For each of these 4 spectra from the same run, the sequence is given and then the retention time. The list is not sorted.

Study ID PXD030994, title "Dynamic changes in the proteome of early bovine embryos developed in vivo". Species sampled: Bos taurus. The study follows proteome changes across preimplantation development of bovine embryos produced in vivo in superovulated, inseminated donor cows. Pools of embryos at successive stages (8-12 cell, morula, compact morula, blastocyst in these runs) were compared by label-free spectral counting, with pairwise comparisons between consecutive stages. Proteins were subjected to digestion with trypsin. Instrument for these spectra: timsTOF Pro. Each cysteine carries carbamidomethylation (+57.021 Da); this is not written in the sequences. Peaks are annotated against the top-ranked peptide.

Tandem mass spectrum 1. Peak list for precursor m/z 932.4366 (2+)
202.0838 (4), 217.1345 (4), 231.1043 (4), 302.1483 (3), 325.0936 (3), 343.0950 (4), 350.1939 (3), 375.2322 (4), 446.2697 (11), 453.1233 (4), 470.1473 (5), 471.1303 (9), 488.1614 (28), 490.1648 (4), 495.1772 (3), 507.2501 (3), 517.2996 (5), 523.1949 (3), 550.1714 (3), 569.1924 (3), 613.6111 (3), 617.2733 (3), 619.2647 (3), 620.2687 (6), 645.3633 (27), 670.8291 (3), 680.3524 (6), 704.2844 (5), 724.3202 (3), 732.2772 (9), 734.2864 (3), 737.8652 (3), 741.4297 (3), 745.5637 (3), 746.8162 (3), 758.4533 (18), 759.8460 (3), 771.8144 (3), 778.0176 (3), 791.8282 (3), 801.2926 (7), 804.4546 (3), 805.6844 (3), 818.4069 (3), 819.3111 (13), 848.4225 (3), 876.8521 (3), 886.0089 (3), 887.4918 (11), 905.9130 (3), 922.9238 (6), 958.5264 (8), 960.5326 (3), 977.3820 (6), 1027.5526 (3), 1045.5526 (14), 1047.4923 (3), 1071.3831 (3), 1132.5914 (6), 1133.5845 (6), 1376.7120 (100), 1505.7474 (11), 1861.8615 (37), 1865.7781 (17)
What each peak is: 375.23 is y3 +LSR; 446.27 is y4 +A; 517.30 is y5 +A; 645.36 is y6 +Q; 758.45 is y7 +I; 887.49 is y8 +E; 958.53 is y9 +A; 1045.55 is y10 +S; 1132.59 is y11 +S; 1376.71 is y13 +PF; 1505.75 is y14 +E; 488.16 is b4; 732.28 is b6 +PF; 819.31 is b7 +S; 977.38 is b9 +SA; 741.43 is y7-NH3; 1027.55 is y10-H2O; 680.35 is y13-NH3++; 470.15 is b4-H2O; 471.13 is b4-NH3; 801.29 is b7-H2O; 202.08 is a2; 704.28 is a6; 619.26 is internal-PFSSAE
Peptide matches:
1. DNEEPFSSAEIQAALSR (0.99)
Recorded at 75.0 min

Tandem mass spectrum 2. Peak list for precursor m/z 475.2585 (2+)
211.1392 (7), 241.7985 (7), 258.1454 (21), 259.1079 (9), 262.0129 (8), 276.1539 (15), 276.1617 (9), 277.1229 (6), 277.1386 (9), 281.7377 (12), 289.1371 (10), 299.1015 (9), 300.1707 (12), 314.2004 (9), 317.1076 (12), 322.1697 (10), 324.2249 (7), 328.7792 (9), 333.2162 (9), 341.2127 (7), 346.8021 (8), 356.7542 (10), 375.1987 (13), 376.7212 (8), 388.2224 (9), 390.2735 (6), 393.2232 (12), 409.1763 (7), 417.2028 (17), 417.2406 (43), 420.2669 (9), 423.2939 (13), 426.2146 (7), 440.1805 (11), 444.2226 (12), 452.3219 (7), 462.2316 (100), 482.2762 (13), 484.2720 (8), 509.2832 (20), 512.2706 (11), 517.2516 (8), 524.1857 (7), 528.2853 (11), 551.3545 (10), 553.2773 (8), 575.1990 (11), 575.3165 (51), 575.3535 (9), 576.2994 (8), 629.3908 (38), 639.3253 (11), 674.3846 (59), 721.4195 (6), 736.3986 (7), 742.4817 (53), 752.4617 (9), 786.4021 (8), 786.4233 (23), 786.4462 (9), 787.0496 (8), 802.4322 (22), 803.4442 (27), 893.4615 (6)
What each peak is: 276.15 is y2 +EK; 462.23 is y3 +W; 575.32 is y4 +L; 674.38 is y5 +V; 802.43 is y6 +Q; 375.20 is b3 +FQV; 258.15 is y2-H2O; 444.22 is y3-H2O; 259.11 is b2-NH3
Peptide matches:
1. FQVLWEK (0.99)
Recorded at 54.2 min

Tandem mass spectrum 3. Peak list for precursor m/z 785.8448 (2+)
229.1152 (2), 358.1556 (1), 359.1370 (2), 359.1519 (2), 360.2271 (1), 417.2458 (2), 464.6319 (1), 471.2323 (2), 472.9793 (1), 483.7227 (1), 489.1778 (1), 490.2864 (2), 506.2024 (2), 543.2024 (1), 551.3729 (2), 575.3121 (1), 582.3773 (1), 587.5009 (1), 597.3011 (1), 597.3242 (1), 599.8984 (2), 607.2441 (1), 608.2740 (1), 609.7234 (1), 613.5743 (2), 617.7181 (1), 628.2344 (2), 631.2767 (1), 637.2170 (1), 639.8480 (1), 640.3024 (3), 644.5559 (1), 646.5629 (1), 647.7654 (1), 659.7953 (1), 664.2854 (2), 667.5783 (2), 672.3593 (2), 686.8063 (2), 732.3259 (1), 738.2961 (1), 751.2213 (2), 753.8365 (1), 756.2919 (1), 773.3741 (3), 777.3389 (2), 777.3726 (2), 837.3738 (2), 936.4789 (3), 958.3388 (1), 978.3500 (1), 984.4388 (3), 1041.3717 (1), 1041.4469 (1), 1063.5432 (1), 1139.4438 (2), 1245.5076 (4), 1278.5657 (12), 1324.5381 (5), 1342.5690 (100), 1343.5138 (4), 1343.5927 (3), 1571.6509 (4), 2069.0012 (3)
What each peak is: 360.23 is y4; 417.25 is y5 +G; 575.31 is y7 +SA; 837.37 is y9 +M(ox)D; 984.44 is y10 +F; 1245.51 is y12 +NM(ox); 1342.57 is y13 +P; 229.12 is b2 +DI; 773.37 is y9-CH4SO; 483.72 is y10-H2O++; 1278.57 is y13-CH4SO; 1324.54 is y13-H2O; 978.35 is b8-H2O; 777.34 is parent-NH3++; 359.14 is internal-PNM(ox); 506.20 is internal-PNM(ox)F
Peptide matches:
1. DIPNM(ox)FM(ox)DSAGGVGK (0.99)
Recorded at 44.1 min

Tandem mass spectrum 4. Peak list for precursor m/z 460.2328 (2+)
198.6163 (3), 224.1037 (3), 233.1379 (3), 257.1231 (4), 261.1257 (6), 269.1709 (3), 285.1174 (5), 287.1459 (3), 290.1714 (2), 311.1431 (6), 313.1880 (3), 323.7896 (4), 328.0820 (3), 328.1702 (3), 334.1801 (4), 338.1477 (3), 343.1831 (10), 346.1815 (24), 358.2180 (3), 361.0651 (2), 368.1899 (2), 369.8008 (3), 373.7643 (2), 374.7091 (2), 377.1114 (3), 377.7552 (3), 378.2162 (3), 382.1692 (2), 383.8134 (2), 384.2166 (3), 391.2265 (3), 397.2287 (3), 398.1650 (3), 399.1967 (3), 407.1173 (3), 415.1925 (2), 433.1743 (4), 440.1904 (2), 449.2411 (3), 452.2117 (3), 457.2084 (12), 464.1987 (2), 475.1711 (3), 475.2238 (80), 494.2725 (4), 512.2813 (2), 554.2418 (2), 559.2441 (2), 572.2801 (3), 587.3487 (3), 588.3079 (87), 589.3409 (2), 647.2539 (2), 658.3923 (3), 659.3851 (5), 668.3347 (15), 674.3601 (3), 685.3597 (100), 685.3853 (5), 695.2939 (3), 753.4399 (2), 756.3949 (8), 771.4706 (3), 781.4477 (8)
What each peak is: 346.18 is y3 +GNR; 475.22 is y4 +E; 588.31 is y5 +I; 685.36 is y6 +P; 343.18 is y6++; 756.39 is y7 +A; 328.17 is y3-H2O; 457.21 is y4-H2O; 668.33 is y6-NH3; 334.18 is y6-H2O++
Peptide matches:
1. YAPIEGNR (0.99)
Recorded at 10.7 min